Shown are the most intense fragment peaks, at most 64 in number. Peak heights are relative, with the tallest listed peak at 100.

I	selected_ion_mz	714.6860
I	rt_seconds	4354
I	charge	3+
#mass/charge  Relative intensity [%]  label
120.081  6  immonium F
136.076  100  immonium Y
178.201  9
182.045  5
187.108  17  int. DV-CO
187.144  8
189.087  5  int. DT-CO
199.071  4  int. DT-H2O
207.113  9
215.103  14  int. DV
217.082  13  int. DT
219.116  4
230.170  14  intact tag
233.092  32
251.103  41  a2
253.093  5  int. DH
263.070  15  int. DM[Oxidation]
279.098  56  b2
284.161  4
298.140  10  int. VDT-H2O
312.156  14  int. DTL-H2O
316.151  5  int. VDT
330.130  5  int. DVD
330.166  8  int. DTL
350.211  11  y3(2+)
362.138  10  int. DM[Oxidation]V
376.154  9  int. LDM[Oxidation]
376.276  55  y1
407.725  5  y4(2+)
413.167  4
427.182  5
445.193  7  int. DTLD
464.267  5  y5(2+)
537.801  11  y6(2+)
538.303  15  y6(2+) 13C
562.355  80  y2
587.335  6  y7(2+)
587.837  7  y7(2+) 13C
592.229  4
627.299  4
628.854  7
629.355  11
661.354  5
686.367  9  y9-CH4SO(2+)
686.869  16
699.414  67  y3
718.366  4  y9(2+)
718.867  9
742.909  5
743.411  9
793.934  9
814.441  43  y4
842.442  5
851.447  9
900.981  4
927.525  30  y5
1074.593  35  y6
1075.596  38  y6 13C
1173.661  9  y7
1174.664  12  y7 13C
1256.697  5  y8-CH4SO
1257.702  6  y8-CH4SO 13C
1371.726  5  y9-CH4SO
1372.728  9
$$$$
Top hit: YDVDTLDM[Oxidation]VFLDHWK[TMT6plex] (prob. 99%)
PTMs: oxidation on M8 and a TMT 6/10/11-plex tag on K15 | Formula: C96[13C]4H145N20[15N]O29S | Monoisotopic mass: 2141.0342 Da | Mass error: +0.9 ppm | Intensity explained: 82% | Protein match: Catechol O-methyltransferase (Comt, O88587) | Protein positions: 173-187 | Taxon: Mus musculus

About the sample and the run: The sample material stems from Mus musculus. Sample conditions: run type: fraction series; material: liver; genotype: Hlcs floxed; time: 24 h fasted; tmt mix: eGFP-injected control and iCre-injected Hlcs liver knockout; fraction: 14. Digestion: trypsin. The mass spectrometer used was Orbitrap Fusion Lumos, with HCD as the fragmentation method.